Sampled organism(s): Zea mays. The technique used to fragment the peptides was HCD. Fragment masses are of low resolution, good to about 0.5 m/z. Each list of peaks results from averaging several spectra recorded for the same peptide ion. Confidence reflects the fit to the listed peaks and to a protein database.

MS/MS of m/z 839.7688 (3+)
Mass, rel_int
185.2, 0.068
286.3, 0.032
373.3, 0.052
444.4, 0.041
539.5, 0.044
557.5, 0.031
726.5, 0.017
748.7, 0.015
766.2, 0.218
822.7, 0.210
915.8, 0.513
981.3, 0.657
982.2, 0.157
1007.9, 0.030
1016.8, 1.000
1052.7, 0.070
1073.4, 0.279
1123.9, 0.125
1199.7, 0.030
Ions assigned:
* 1016.8 = y20++
* 981.3 = y19++
* 915.8 = y18++
* 1073.4 = y21++
* 766.2 = y15++
* 822.7 = y16++
* 1123.9 = y22++
* 1052.7 = y10-NH3
* 373.3 = b4
* 539.5 = b6-H2O
* 557.5 = b6
* 1199.7 = y11-NH3
What it could be:
* IGTTLAMDALADGAFPRPPSAAAFR 90%
Formula: C112H177N31O33S; Theoretical neutral mass: 2516.2846 Da; Backbone bonds with an ion: 7 of 24